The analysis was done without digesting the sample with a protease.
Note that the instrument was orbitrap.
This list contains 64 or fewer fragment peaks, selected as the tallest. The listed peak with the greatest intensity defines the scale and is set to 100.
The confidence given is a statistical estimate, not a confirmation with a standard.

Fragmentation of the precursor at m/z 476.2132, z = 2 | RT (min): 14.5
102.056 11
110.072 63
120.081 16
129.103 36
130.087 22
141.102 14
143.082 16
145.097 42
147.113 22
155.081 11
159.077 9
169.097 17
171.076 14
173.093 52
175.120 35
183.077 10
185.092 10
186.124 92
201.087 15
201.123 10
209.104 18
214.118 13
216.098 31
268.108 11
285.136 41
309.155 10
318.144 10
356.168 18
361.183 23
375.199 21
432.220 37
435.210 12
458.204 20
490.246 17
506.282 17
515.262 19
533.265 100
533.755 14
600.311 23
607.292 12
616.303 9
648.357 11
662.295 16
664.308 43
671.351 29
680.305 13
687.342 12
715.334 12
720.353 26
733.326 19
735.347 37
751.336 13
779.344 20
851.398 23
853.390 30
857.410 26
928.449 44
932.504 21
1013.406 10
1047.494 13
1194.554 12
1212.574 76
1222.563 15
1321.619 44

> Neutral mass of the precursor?
950.412 Da, found by subtracting 1.00728 from the m/z and multiplying the difference by 2.

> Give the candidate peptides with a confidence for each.
EAAM(+15.99)TAADR
Confidence: 99%

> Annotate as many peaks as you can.
a(1) = 102.056, a(2) = 173.093, y(1) = 175.120, b(2)-H2O = 183.077, b(2) = 201.087, y(3) = 361.183, y(4) = 432.220, y(5)-H2O = 515.262, y(5) = 533.265, y(6)-CH4SO = 616.303, y(6)-H2O = 662.295, y(6) = 680.305, y(7)-CH4SO = 687.342, y(7)-H2O = 733.326, y(7) = 751.336

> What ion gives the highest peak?
It is y(5) at m/z 533.265: the last 5 residues (TAADR), charge 1+.

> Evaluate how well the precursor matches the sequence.
m/z (calc) = 476.2136; error = -0.9 ppm.

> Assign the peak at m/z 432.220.
Ion y(4) is the peak at m/z 432.220: the last 4 residues (AADR), charge 1+.

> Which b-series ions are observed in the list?
b2.